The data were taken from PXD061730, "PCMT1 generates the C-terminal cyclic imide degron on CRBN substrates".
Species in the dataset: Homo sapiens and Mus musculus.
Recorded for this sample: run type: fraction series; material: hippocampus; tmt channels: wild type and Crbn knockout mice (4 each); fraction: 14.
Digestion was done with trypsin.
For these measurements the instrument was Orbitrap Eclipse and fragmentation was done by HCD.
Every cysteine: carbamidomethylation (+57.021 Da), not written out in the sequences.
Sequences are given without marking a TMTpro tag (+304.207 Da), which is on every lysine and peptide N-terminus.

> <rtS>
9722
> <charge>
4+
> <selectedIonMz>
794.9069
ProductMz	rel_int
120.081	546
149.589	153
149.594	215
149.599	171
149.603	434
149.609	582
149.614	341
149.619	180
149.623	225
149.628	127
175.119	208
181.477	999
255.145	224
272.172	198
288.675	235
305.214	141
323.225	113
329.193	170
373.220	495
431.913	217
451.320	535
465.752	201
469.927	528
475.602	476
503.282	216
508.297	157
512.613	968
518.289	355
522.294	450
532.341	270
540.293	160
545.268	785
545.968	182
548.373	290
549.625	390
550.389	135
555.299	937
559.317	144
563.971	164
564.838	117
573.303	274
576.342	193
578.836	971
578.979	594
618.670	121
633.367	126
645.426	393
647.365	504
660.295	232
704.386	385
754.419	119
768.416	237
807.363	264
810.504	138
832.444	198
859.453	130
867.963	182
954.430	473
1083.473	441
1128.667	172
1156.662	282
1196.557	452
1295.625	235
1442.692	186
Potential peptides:
1) RDPQELLHNQQAFVIEFFDGDTPR (secure, 99%)
PTMs: only the fixed ones | Elemental formula: C136[13C]7H215N37[15N]2O43 | Calculated monoisotopic mass: 3175.6012 Da | Mass error: -0.8 ppm | Bond coverage: 19 of 23 | Protein: Centrosomal protein of 170 kDa protein B (Cep170b, Q80U49) | Residues: 392-415 | Neutral mass: 3175.598 Da | Order not fixed by the main ion series: R1-D2, P3-E5, G20-D21
Interpreted peaks:
  175.119 y(1)
  272.172 y(2)
  373.220 y(3)
  545.268 y(5)
  660.295 y(6)
  807.363 y(7)
  954.430 y(8)
  1083.473 y(9)
  1196.557 y(10)
  1295.625 y(11)
  1442.692 y(12)
  576.342 b(2)
  288.675 b(2)^2+
  465.752 b(5)^2+
  522.294 b(6)^2+
  1156.662 b(7)
  578.836 b(7)^2+
  647.365 b(8)^2+
  431.913 b(8)^3+
  704.386 b(9)^2+
  469.927 b(9)^3+
  768.416 b(10)^2+
  512.613 b(10)^3+
  832.444 b(11)^2+
  555.299 b(11)^3+
  867.963 b(12)^2+
  578.979 b(12)^3+
  255.145 y(2)-NH3
  559.317 b(2)-NH3
  859.453 b(12)-NH3^2+
  1128.667 a(7)
  120.081 immonium F
  305.214 cleaved tag